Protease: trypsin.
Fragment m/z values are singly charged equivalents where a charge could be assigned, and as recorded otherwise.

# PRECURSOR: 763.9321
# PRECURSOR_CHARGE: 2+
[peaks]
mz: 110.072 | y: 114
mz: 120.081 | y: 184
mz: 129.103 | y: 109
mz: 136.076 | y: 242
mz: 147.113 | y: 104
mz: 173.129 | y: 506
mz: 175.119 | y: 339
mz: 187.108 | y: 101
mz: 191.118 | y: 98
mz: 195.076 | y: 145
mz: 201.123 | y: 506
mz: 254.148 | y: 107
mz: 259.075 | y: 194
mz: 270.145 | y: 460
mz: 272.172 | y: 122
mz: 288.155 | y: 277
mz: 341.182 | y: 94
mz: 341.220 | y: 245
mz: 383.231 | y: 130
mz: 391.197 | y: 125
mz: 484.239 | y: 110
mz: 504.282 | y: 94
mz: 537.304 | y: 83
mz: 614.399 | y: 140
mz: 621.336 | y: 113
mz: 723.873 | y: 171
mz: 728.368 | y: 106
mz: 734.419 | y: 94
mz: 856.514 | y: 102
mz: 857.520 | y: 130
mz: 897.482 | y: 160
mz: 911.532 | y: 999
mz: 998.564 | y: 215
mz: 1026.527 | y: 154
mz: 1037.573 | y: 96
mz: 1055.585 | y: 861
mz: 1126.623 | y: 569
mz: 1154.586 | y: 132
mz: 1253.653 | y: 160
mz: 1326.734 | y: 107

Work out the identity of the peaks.
a2 173.13; y1 175.12; b2 201.12; b3-H2O 270.15; b3 288.16; b4-H2O 383.23; y6 614.40; y9 911.53; y10 998.56; y11-H2O 1037.57; y11 1055.59; y12 1126.62; y14 1326.73

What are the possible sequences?
SLSLAGSPAEAALALR
Confidence in the match: very high, 99%

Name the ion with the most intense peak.
At m/z 911.532 the ion is y9, which denotes the last 9 residues (PAEAALALR), charge 1+.